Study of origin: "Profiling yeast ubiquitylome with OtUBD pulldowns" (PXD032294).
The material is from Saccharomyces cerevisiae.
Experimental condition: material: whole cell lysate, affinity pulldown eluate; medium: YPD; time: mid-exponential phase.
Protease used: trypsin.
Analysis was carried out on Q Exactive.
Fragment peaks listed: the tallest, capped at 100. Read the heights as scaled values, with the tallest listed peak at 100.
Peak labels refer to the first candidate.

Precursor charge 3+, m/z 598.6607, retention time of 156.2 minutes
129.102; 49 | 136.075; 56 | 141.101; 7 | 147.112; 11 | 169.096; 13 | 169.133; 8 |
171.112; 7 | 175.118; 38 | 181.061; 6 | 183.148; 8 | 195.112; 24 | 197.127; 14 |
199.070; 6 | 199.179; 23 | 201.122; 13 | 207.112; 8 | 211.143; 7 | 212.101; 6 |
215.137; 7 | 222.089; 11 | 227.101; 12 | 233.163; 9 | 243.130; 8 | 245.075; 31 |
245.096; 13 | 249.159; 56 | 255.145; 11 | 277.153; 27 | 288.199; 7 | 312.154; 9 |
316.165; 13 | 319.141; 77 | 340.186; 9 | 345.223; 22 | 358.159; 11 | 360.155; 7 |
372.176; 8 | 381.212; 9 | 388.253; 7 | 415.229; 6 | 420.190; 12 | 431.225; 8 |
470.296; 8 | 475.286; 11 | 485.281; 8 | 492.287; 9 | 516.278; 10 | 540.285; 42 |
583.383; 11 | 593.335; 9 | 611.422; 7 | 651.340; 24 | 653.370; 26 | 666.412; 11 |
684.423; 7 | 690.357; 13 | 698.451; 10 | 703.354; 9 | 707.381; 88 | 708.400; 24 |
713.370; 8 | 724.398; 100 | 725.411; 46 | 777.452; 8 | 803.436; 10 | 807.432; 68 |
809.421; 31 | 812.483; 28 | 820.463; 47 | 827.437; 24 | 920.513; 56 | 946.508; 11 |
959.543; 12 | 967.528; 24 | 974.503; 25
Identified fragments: y1 +R (175.118) | y2 +I (288.199) | y3 +G (345.223) | y4 +F (492.287) | y5 +T (593.335) | y6 +N (707.381) | y7 +L (820.463) | y8 +F (967.528) | b6 (540.285) | b7 +I (653.370) | b9 +SS (827.437) | b10 +F (974.503) | y6-NH3 (690.357) | y7-NH3 (803.436) | b9-H2O (809.421) | a10 (946.508)
ID: ARPASGISSFLNTFGIR [99%]
Theoretical neutral mass: 1792.9584 Da
Precursor error: +1.0 ppm
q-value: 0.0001
Source protein: E3 ubiquitin-protein ligase DMA2 (DMA2, P53924)
Taxon: Saccharomyces cerevisiae